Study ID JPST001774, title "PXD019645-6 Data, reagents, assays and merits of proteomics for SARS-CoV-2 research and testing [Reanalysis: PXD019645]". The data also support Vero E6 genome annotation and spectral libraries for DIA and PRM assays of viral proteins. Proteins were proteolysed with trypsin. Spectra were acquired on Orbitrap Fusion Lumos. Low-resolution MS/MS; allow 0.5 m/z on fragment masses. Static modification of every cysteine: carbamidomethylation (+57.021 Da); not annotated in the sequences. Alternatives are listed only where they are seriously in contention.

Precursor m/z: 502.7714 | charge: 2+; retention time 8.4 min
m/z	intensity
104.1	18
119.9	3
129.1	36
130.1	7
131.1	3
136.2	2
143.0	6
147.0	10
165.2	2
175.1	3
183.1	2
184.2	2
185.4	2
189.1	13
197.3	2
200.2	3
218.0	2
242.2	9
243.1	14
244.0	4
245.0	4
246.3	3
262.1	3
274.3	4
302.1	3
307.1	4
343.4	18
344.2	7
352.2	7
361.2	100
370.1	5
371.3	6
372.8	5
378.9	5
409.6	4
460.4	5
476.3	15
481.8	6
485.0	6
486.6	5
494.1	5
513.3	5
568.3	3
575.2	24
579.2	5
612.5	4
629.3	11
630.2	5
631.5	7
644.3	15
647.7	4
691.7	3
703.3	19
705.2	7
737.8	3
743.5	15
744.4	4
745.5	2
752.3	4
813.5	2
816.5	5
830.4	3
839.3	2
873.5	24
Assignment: MGLKVDWR
Match probability: 99%
Calculated monoisotopic mass: 1003.5273 Da; Share of listed intensity explained: 44%; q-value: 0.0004; Neutral mass: 1003.528 Da; Residues the ladder does not order: none
Fragment ions: 175.1 = y1 +R; 361.2 = y2 +W; 476.3 = y3 +D; 575.2 = y4 +V; 703.3 = y5 +K; 816.5 = y6 +L; 873.5 = y7 +G; 189.1 = b2 +MG; 644.3 = b6; 830.4 = b7 +W; 343.4 = y5-H2O++